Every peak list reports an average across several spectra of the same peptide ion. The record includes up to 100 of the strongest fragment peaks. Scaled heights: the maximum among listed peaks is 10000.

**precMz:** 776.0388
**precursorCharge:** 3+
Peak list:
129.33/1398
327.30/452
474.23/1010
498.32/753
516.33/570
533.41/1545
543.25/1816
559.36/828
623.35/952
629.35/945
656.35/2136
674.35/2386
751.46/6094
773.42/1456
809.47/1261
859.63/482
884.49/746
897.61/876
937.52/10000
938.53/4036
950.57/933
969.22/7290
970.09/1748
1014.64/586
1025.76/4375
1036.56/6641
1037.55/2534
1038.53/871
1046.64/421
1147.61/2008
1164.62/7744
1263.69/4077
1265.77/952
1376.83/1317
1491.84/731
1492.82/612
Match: YLLSGGEDDLVQVWSMDDRK
Confidence: 0.99
Formula: C101H156N26O35S
Monoisotopic mass: 2325.0947 Da
Matched intensity: 75%
Bonds covered: 10 of 19
Order taken from the database: Y1-L2, S4-D8, S15-M16, D17-K20
Matched peaks: y4 (533.41); y6 (751.46); y7 (937.52); y8 (1036.56); y9 (1164.62); y10 (1263.69); y11 (1376.83); y12 (1491.84); y12(3+) (498.32); y17(2+) (969.22); y18(2+) (1025.76); b9 (950.57); y9-NH3 (1147.61); y10-H2O(2+) (623.35); y14-H2O(2+) (859.63); y7 iso1 (938.53); y8 iso1 (1037.55); y12 iso1 (1492.82)

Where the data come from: In terms of species, the sample is from Zea mays. Fragmented by HCD. Fragment m/z values are accurate only to about 0.5.